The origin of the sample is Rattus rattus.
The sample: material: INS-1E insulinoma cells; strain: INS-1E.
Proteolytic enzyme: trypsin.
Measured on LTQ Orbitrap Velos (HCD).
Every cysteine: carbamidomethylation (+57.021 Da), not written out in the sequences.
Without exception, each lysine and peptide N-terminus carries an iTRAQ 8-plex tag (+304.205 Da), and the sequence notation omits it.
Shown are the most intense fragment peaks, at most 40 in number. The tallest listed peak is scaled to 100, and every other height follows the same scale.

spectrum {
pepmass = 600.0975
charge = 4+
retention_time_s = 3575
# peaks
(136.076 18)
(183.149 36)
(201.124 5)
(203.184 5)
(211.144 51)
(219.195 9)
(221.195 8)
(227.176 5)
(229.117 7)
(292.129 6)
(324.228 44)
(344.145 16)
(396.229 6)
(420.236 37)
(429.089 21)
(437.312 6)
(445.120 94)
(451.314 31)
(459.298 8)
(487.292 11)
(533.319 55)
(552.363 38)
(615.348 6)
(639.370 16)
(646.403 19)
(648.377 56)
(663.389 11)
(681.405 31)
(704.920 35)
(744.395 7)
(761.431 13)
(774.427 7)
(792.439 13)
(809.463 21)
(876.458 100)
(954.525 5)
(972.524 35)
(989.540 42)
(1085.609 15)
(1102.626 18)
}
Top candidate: DLLDDILPLLYQETK (prob. 0.99)
Monoisotopic mass: 2396.3664 Da | Intensity explained: 84% | Backbone bonds with an ion: 13 of 14 | Neutral mass: 2396.361 Da | Order taken from the database: P8-L9
Matched peaks: 136.076 Y immonium, 183.149 int LP-CO, 201.124 int LD-CO, 211.144 int LP, 227.176 int LL, 229.117 int LD, 292.129 int YQ, 324.228 int ILP, 344.145 int LDD, 396.229 y(4)-H2O++, 420.236 b(1), 437.312 int ILPL, 451.314 y(1), 487.292 int PLLY, 533.319 b(2), 552.363 y(2), 615.348 int PLLYQ, 639.370 y(8)-H2O++, 646.403 b(3), 648.377 y(8)++, 663.389 y(3)-H2O, 681.405 y(3), 704.920 y(9)++, 744.395 int PLLYQE, 761.431 b(4), 792.439 y(4)-NH3, 809.463 y(4), 876.458 b(5), 972.524 y(5), 989.540 b(6), 1085.609 y(6), 1102.626 b(7)